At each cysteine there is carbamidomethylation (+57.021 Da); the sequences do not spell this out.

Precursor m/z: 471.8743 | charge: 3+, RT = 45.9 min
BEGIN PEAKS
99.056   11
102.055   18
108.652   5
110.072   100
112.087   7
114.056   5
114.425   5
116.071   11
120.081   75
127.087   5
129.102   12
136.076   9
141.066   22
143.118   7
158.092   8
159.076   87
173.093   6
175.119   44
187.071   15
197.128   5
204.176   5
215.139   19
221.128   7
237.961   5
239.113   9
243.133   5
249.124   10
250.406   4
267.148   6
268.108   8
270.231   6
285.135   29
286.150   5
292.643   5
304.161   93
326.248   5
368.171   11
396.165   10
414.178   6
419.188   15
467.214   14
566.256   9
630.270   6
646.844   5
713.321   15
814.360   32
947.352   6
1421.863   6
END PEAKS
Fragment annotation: 102.06 (imm(E)) | 110.07 (imm(H)) | 112.09 (imm(R-NH3)) | 120.08 (imm(F)) | 158.09 (y(1)-NH3) | 159.08 (a(2)) | 175.12 (y(1)) | 187.07 (b(2)) | 221.13 (int(TF-CO)) | 239.11 (int(HT)) | 249.12 (int(TF)) | 285.14 (int(FH)) | 286.15 (y(2)-H2O) | 304.16 (y(2)) | 396.17 (int(EFH-H2O)) | 414.18 (int(EFH)) | 419.19 (y(3)) | 467.21 (y(7)-H2O++) | 566.26 (y(4)) | 713.32 (y(5))
Plausible peptides:
- DAEFHTFFDER [confident, 99%]
Modified residues: none | Elemental formula: C64H84N16O21 | Theoretical neutral mass: 1412.5997 Da | Mass error: +1.0 ppm | Bonds covered: 6 of 10 | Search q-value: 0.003 | Source protein: Prothrombin (F2, P18292) | Location: 313-323 | Peptide ends: one end was not made by the enzyme | Order taken from the database: D1-A2, E3-T6

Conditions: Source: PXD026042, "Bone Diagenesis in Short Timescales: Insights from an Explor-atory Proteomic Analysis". organism=Rattus rattus. Bone decalcified in 10% formic acid; the insoluble pellet was extracted with guanidine hydrochloride, buffer-exchanged, reduced, alkylated, trypsin-digested and C18-desalted; nanoLC-MS/MS on a Q Exactive Plus with a top-10 DDA method. Experimental condition: material: limb bone; extract: acid-insoluble guanidine hydrochloride extract. Peptides were generated by digestion with trypsin.